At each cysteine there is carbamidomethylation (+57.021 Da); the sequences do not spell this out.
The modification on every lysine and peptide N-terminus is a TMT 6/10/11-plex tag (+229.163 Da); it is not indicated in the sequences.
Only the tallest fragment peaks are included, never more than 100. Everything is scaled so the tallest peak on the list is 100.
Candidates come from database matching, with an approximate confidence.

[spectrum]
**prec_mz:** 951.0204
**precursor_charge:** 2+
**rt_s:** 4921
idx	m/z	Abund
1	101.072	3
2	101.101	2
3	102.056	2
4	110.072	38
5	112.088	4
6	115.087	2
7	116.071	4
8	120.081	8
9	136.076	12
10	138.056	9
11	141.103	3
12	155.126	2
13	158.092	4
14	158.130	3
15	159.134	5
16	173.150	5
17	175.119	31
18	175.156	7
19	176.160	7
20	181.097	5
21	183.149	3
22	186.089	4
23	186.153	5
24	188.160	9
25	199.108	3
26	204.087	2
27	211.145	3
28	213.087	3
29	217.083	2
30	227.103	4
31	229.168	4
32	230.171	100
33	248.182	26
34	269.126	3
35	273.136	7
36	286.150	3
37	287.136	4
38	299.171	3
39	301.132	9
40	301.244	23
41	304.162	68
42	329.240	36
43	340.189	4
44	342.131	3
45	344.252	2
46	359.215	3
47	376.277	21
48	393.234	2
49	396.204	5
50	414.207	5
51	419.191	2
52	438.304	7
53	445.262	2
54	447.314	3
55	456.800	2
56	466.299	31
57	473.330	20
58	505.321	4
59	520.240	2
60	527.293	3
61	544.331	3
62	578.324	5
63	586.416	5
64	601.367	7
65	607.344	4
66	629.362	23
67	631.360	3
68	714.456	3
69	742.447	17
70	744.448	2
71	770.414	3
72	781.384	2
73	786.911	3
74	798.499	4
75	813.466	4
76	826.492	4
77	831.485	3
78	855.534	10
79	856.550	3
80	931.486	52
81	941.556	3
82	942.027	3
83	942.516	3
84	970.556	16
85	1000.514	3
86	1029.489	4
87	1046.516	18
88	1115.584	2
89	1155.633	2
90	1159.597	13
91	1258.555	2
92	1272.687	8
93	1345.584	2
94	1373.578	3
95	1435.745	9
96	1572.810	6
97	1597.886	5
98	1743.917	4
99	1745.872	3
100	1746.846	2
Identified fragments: immonium Q at 101.07 | immonium E at 102.06 | immonium H at 110.07 | immonium R-NH3 at 112.09 | immonium Y at 136.08 | y1-NH3 at 158.09 | y1 at 175.12 | GQ internal at 186.09 | TD internal at 217.08 | intact tag at 230.17 | HY-CO internal at 273.14 | y2-H2O at 286.15 | y2-NH3 at 287.14 | GQI internal at 299.17 | HY internal at 301.13 | a1 at 301.24 | y2 at 304.16 | b1 at 329.24 | y3 at 419.19 | a2 at 438.30 | b2 at 466.30 | y4 at 520.24 | b8²⁺ at 578.32 | a3 at 601.37 | b3 at 629.36 | a4 at 714.46 | b4 at 742.45 | y13²⁺ at 786.91 | b5 at 855.53 | y8 at 931.49 | precursor-H2O²⁺ at 942.03 | precursor-NH3²⁺ at 942.52 | b6 at 970.56 | y9-NH3 at 1029.49 | y9 at 1046.52 | b8 at 1155.63 | y10 at 1159.60 | y11 at 1272.69 | y12 at 1435.75 | y13 at 1572.81 | b12 at 1597.89
Top candidate: VHYILN(+0.98)GQILTDER (near certain)
Molecular formula: C82[13C]4H138N21[15N]O26
Precursor mass error: +0.3 ppm
Intensity explained: 69%
Species: Bos taurus
Observed mass: 1900.026 Da
Stretches of unproven order: G7-Q8

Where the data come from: The sample was taken from Bos taurus. BCA protein assay; 35 µg protein reduced (DTT), alkylated (IAA), acetone-precipitated, trypsin-digested; TMT sixplex labelling with pooled internal standard; DDA LC-MS/MS on Q Exactive. Experimental condition: material: serum. Cleavage enzyme: trypsin. For these measurements the instrument was Q Exactive.